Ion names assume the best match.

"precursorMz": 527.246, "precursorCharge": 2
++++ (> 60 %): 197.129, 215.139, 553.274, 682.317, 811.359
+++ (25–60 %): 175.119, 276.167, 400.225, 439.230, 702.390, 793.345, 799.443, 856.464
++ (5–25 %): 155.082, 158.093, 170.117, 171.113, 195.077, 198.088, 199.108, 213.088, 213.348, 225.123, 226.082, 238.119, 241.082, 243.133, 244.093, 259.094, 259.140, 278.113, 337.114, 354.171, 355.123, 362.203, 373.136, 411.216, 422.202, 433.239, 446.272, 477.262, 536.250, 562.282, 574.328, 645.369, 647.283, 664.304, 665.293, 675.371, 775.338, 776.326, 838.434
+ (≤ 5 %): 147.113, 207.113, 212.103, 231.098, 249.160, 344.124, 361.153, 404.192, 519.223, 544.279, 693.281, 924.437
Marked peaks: 175.119 (y1 +R), 276.167 (y2 +T), 439.230 (y3 +Y), 553.274 (y4 +N), 682.317 (y5 +E), 811.359 (y6 +E), 924.437 (y7 +L), 243.133 (b2 +EL), 158.093 (y1-NH3), 259.140 (y2-NH3), 422.202 (y3-NH3), 536.250 (y4-NH3), 664.304 (y5-H2O), 665.293 (y5-NH3), 793.345 (y6-H2O), 225.123 (b2-H2O), 215.139 (a2), 226.082 (int(EN-H2O)), 231.098 (int(EE-CO)), 241.082 (int(EE-H2O)), 244.093 (int(EN)), 259.094 (int(EE)), 278.113 (int(NY)), 355.123 (int(EEN-H2O)), 373.136 (int(EEN))
Proposed peptide: ELEENYTR - confident
Elemental formula: C44H68N12O18 | Theoretical neutral mass: 1052.4775 Da | Matched intensity: 58% | Backbone bonds with an ion: 7 of 7 | Observed mass: 1052.477 Da | Specificity: one end was not made by the enzyme

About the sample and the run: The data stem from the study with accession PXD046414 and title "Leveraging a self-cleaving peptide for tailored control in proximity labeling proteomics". The sample material stems from Homo sapiens. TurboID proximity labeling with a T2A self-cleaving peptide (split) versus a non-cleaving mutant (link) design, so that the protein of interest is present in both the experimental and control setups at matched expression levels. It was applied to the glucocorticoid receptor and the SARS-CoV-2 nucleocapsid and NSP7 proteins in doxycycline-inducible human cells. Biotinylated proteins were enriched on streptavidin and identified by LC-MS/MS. Sample conditions: material: cells; extract: streptavidin pull-down of biotinylated proteins. Digested with trypsin. Acquisition was done on Q Exactive HF. Peaks come from MaxQuant's processed lists, in which most multiply charged fragments are given as 1+.